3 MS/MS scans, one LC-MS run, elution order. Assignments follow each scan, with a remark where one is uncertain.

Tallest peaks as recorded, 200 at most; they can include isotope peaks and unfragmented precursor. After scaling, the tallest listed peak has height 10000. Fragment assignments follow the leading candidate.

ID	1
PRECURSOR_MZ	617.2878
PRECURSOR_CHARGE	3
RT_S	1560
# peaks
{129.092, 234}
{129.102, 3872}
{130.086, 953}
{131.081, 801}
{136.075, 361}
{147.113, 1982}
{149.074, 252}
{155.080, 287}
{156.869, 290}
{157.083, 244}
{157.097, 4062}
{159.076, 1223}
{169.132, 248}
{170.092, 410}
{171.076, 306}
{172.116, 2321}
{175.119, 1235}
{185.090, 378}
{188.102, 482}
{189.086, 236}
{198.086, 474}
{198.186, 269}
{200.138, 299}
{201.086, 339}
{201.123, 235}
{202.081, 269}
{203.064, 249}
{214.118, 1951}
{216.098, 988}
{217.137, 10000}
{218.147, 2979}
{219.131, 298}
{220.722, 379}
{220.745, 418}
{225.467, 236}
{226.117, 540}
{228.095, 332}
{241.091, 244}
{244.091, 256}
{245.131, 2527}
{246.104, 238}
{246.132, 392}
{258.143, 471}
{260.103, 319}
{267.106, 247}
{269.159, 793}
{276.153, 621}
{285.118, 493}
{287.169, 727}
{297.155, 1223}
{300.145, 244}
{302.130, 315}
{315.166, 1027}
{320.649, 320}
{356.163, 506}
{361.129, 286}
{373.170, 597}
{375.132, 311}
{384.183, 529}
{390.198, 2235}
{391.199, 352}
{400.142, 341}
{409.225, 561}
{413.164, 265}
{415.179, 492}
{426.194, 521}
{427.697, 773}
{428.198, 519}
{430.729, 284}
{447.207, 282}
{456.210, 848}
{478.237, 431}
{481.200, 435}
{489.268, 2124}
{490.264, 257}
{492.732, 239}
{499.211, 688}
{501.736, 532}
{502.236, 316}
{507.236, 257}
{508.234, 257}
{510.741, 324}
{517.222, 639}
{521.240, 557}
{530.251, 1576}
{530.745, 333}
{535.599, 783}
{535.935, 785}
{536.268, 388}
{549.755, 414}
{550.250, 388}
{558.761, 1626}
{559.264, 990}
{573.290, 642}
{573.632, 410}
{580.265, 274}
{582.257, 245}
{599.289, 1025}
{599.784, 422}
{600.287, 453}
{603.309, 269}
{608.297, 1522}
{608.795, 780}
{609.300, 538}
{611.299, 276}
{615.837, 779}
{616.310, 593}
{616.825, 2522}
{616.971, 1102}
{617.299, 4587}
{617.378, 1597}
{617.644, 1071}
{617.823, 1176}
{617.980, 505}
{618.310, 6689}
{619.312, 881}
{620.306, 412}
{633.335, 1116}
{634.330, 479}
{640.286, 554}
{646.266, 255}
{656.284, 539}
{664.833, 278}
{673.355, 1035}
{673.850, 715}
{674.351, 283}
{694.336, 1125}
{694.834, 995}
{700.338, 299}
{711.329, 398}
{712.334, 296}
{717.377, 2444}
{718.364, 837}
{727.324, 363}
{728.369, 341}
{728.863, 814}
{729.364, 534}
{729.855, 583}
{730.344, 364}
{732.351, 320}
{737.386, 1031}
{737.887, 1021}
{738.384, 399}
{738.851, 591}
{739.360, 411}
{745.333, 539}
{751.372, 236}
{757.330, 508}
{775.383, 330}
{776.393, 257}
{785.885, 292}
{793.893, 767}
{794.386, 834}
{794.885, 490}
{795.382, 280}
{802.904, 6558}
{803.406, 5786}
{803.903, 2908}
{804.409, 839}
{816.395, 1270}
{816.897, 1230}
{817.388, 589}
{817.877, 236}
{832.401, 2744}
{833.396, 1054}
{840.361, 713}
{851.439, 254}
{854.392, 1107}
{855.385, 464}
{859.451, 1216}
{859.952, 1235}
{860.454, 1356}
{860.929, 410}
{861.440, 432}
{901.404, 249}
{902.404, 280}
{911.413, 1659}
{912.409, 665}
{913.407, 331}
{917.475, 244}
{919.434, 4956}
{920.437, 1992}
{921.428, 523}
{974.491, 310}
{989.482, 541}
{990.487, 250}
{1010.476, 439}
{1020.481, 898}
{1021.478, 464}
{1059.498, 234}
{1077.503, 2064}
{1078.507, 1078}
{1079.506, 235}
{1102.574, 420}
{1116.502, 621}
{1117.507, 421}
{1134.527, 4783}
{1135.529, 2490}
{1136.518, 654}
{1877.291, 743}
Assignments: a2 = 157.097, y9 = 911.413, y8 = 854.392, y9^2+ = 456.210, y8^2+ = 427.697, b8 = 840.361, y9 iso1 = 912.409, b6 = 640.286, y6 = 656.284, b9-18 = 921.428, y8^2+ iso1 = 428.198, y7 = 757.330, b4 = 415.179, y10 = 1010.476, b7 = 711.329, b2 = 185.090, y9 iso2 = 913.407, b7 iso1 = 712.334, y9-18^2+ = 447.207
Possible peptides:
1. PSETPQAEVGPTGCPHRS | fairly high, 90%
Calculated monoisotopic mass: 1848.8425 Da
Explained intensity: 8%
Protein: Cystathionine beta-synthase (CBS, P35520)
Protein positions: 2-19
Precursor neutral mass: 1848.842 Da
Termini: one end was not made by the enzyme

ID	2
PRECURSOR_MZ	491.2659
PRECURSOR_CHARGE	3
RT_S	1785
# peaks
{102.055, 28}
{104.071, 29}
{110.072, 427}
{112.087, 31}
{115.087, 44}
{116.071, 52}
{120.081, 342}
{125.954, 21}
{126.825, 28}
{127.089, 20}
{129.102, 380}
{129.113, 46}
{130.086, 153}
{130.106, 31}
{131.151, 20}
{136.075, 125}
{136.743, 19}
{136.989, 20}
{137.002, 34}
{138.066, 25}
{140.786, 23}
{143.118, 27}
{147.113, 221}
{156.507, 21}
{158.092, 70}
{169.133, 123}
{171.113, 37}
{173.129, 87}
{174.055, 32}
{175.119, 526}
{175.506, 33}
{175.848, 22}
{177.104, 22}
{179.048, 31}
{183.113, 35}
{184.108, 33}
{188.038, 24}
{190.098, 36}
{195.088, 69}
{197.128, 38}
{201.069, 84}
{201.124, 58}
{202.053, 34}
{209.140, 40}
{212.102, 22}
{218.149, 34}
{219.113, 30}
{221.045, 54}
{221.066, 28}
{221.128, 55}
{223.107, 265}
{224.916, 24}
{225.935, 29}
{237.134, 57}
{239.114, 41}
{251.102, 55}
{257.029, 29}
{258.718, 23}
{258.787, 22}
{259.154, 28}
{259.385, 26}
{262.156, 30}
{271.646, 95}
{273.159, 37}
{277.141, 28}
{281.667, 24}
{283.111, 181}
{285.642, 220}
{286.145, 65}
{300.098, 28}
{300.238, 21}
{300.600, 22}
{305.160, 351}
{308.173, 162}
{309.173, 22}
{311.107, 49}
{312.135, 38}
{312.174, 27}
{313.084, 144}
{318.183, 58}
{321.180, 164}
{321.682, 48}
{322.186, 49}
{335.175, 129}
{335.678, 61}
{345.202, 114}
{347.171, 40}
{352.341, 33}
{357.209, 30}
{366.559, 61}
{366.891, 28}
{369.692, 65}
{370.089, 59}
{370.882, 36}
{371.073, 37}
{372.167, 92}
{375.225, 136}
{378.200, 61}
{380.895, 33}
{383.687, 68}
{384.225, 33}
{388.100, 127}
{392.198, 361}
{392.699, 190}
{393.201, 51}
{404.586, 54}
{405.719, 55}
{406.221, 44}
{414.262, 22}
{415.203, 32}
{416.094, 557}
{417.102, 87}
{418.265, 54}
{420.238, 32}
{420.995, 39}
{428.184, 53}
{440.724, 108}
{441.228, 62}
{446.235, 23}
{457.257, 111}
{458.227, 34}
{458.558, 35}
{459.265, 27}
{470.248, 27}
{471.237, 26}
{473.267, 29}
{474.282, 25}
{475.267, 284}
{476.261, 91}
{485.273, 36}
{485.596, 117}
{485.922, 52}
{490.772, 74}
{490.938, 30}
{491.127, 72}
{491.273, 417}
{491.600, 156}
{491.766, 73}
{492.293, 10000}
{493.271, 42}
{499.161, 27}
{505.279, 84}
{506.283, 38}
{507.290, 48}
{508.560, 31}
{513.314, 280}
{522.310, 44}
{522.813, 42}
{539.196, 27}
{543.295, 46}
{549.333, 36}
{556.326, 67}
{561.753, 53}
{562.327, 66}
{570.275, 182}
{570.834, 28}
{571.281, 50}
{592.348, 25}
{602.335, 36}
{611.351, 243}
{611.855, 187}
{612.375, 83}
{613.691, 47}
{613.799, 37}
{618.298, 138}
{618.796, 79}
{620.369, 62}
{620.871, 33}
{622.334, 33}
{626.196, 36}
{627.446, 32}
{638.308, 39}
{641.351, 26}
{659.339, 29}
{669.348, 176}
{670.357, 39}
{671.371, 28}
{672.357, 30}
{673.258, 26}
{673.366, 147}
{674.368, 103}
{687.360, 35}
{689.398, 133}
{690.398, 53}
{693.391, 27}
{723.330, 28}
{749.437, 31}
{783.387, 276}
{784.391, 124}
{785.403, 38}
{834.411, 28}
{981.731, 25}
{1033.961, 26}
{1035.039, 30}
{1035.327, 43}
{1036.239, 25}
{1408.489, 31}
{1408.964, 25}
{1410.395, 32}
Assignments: imm(H) = 110.072, y1-18 = 129.102, b6^2+ = 392.198, imm(F) = 120.081, y3-18 = 475.267, b6 = 783.387, y1 = 147.113, b4^2+ = 285.642, b6^2+ iso1 = 392.699, b4 = 570.275, b5 = 669.348, y1-17 = 130.086, y5 = 689.398, b5^2+ = 335.175, b6 iso1 = 784.391, y5^2+ = 345.202, b7^2+ = 440.724, b6-17^2+ = 383.687, b4^2+ iso1 = 286.145, b7^2+ iso1 = 441.228, b5^2+ iso1 = 335.678, y5 iso1 = 690.398, b6^2+ iso2 = 393.201, b4 iso1 = 571.281, imm(R) = 129.113, internal PVW[Dioxidation]K = 543.295, y3 = 493.271, b5 iso1 = 670.357, imm(R-17) = 112.087, y1-18 iso1 = 130.106, b2-17 = 277.141, imm(E) = 102.055, a5 = 641.351, y4 = 592.348
Possible peptides:
1. HRFEVNPVW[Dioxidation]KK | fairly high, 85%
2. anything else | very low, 15%
Calculated monoisotopic mass: 1470.7732 Da
Explained intensity: 18%
Protein: CTP synthase 1 (CTPS1, P17812)
Protein positions: 480-490
Precursor neutral mass: 1470.776 Da

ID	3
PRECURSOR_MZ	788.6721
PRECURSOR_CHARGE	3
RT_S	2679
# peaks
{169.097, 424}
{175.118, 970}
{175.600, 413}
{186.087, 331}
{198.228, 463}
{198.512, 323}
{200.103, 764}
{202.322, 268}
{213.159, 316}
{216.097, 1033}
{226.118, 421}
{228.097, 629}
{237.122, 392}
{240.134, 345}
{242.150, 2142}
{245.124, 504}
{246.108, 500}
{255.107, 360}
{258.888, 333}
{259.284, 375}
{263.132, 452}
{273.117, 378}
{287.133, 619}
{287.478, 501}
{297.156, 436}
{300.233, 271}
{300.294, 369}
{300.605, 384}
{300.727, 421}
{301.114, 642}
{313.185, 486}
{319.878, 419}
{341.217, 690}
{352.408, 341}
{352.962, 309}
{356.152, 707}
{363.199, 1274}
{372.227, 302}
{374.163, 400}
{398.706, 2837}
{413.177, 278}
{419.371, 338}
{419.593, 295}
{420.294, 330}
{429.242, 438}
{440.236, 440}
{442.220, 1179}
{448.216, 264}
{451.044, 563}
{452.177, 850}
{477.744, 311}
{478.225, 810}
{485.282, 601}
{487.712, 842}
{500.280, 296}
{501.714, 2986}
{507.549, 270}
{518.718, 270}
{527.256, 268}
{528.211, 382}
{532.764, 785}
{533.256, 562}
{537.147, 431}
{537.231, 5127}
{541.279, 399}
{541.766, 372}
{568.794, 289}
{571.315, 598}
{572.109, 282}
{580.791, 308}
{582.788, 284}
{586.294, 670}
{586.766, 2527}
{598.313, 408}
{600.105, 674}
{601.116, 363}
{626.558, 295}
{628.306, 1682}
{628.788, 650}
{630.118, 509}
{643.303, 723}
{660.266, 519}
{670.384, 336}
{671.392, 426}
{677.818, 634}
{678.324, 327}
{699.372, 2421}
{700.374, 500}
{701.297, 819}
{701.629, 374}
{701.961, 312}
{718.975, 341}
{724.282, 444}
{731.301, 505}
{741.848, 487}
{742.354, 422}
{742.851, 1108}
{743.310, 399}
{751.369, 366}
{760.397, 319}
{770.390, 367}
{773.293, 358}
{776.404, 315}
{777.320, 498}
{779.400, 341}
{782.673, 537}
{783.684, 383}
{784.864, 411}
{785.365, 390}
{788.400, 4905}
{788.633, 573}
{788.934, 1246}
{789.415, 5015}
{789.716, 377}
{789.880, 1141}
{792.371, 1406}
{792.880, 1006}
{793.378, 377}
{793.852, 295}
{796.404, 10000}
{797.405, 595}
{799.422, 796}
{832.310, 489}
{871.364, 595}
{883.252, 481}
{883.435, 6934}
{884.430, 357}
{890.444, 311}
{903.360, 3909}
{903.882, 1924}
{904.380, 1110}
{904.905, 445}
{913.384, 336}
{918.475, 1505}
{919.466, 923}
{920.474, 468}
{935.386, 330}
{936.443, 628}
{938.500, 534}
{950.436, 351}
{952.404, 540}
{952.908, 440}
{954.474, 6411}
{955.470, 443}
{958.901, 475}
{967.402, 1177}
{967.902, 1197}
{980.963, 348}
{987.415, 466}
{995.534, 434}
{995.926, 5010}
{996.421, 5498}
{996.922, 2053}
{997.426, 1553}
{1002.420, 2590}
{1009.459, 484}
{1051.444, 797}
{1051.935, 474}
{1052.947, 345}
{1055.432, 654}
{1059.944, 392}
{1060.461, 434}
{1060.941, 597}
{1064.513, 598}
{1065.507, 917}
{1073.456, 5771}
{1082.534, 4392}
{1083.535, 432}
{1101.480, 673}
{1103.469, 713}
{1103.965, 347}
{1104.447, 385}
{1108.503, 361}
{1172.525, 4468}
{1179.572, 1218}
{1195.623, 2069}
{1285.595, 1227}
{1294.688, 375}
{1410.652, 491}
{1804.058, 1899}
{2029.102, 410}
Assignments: y16^2+ iso1 = 996.421, y16^2+ = 995.926, y16^2+ iso2 = 996.922, y16^2+ iso3 = 997.426, y13^2+ = 792.371, y3 = 363.199, y15^2+ iso1 = 967.902, y15^2+ = 967.402, y1 = 175.118, y4 = 478.225, y17-17^2+ = 1051.444, y18^2+ = 1103.469, b4-18 = 356.152, y11^2+ = 677.818, b3-18 = 228.097, y7 = 871.364, prec-18^3+ = 782.673, y2-17 = 245.124, b3 = 246.108, y12^2+ = 741.848, y15-17^2+ = 958.901, y16-17^2+ = 987.415, y6 = 724.282, y12^2+ iso1 = 742.354, b4 = 374.163, y17^2+ = 1059.944, y18^2+ iso1 = 1103.965, b16-17^2+ = 935.386, y11^2+ iso1 = 678.324, b5-18 = 413.177
Possible peptides:
1. TGSQGQC[Cysteinyl]TQVRVEFMDDTSR | low, 40%
2. anything else | low, 60%
Precursor neutral mass: 2362.994 Da

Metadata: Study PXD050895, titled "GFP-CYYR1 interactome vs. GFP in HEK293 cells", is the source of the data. The sample analysed here came from Homo sapiens. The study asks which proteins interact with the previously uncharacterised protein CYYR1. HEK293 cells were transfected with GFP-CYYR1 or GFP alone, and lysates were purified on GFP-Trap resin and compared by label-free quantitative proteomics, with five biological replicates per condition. Digestion: trypsin. Instrument and fragmentation method: Q Exactive HF-X, HCD.